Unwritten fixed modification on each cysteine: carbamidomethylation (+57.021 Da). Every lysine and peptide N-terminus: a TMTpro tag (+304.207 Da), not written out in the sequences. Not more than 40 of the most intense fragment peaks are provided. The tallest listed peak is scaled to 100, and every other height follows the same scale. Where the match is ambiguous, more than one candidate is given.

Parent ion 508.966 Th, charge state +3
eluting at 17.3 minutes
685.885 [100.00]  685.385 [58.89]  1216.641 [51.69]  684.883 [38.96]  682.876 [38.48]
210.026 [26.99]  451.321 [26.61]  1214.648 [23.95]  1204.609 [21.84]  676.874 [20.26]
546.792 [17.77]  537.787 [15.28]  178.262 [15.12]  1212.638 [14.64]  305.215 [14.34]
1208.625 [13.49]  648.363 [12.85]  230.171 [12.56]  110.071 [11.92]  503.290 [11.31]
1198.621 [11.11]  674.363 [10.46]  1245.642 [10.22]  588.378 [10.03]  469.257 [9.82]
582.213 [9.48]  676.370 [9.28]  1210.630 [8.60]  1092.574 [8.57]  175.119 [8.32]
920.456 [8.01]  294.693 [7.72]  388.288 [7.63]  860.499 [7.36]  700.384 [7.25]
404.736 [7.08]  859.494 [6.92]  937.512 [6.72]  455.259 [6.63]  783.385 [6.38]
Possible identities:
  ARFEEHK (probable, 95%)
Mods: only the fixed ones
Molecular formula: C56[13C]14H111N15[15N]4O18
Explained intensity: 17%
Backbone bonds with an ion: 3 of 6
From protein: NADH dehydrogenase [ubiquinone] 1 beta subcomplex subunit 9 (Ndufb9, Q9CQJ8)
Taxon: Mus musculus
Observed mass: 1523.876 Da
Assignments:
* 110.071 = imm H
* 294.693 = y2++
* 305.215 = cleaved tag
* 404.736 = b4++
* 451.321 = y1
* 469.257 = b5++
* 503.290 = p-NH3+++
* 537.787 = b6++
* 588.378 = y2
* 937.512 = b5

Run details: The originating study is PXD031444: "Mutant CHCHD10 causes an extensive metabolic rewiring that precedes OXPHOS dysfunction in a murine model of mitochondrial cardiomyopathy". The sample under study is from Mus musculus. For digestion, trypsin was used. Setup: Orbitrap Fusion Lumos, HCD.